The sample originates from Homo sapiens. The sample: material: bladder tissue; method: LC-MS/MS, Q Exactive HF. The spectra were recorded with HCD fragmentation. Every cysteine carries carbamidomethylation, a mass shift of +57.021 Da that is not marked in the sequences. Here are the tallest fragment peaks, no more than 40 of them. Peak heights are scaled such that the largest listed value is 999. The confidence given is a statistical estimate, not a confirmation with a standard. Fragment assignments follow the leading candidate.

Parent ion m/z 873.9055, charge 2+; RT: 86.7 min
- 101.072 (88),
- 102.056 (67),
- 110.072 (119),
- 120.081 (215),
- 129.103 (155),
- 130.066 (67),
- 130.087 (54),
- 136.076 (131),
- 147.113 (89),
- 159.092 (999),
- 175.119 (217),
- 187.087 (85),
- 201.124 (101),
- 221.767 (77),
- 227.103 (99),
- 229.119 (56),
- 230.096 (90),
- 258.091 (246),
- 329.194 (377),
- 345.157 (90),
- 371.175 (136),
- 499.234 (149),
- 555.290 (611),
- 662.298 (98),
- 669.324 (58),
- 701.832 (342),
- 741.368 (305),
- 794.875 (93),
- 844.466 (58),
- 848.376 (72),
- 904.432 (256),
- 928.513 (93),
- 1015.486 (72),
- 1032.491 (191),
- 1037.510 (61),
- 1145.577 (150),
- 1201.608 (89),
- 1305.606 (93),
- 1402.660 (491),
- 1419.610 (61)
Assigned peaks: y1 = 175.12, y3 = 329.19, y5 = 555.29, y6 = 741.37, y7 = 904.43, y8 = 1032.49, y9 = 1145.58, y10 = 1305.61, y11 = 1402.66, y11^2 = 701.83, y12^2 = 794.88, b3 = 345.16, internal PE = 227.10, internal PC-CO = 230.10, internal PC = 258.09, internal PCL = 371.18, internal PCLQ = 499.23, internal PCLQY = 662.30, internal PCLQYW = 848.38, immonium Q = 101.07, immonium E = 102.06, immonium Y = 136.08, immonium W = 159.09
Best match: SAWPCLQYWPEPGR
Assignment confidence: near certain
Modified residues: only the fixed ones; Chemical formula: C81H111N21O21S; Calculated monoisotopic mass: 1745.7984 Da; Precursor neutral mass: 1745.796 Da; Residues whose order the peaks leave open: S1-A2, P10-E11, P12-G13